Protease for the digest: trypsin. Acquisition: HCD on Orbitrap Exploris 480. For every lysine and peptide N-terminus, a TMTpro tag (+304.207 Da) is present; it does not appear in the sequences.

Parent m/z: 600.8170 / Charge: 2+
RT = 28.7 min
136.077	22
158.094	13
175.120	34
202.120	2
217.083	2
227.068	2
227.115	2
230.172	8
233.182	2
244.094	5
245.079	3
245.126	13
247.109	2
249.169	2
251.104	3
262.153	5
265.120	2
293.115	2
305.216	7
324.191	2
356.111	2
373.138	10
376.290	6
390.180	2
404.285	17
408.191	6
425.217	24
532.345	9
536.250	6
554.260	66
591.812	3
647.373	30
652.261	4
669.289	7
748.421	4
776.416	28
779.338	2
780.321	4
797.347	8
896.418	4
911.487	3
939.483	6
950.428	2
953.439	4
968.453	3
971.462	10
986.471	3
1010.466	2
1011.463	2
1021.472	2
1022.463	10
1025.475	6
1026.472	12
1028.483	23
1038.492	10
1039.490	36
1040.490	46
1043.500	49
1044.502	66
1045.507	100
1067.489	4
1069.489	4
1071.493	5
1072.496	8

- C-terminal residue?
  Arginine, written R.

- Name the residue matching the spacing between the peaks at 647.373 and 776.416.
  Subtraction gives 129.043, which matches the residue mass of glutamate (E) (129.043).

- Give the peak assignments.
  175.120 y1 +R, 262.153 y2 +S, 425.217 y3 +Y, 554.260 y4 +E, 669.289 y5 +D, 797.347 y6 +Q, 404.285 b1 +V, 532.345 b2 +Q, 647.373 b3 +D, 776.416 b4 +E, 939.483 b5 +Y, 158.094 y1-NH3, 245.126 y2-NH3, 408.191 y3-NH3, 536.250 y4-H2O, 652.261 y5-NH3, 779.338 y6-H2O, 780.321 y6-NH3, 376.290 a1, 748.421 a4, 911.487 a5, 591.812 p-H2O^2, 373.138 internal QDE, 136.077 imm(Y), 305.216 whole tag

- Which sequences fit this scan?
  VQDEYSR
Reliability: confident, 99%

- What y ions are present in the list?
  y1, y2, y3, y4, y5 and y6.

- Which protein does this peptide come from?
  Synaptic vesicle glycoprotein 2A (Sv2a, Q9JIS5), residues 37 to 43.